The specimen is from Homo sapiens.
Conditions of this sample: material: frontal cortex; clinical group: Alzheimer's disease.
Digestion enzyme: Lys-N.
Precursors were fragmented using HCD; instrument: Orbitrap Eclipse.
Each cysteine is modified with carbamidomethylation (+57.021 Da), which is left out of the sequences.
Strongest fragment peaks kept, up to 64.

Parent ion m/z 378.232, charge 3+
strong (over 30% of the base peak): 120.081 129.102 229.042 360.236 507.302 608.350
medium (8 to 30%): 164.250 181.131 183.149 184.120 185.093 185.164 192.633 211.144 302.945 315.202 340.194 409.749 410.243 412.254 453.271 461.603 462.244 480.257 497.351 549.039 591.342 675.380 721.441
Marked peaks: 120.081 = F immonium | 129.102 = y1-H2O | 185.093 = internal-SP | 211.144 = b2-NH3 | 315.202 = b3 | 360.236 = y3 | 409.749 = y7++ | 412.254 = b4 | 453.271 = y8++ | 462.244 = internal-TFGR | 507.302 = y4 | 608.350 = y5 | 721.441 = y6
Assignment: KVSPLTFGRK, very high
Mods: none; Monoisotopic mass: 1131.6764 Da; Explained intensity: 65%; Backbone bonds with an ion: 6 of 9; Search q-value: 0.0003; Source protein: Caveolae-associated protein 2 (CAVIN2, O95810); Location: 291-300; Measured neutral mass: 1131.674 Da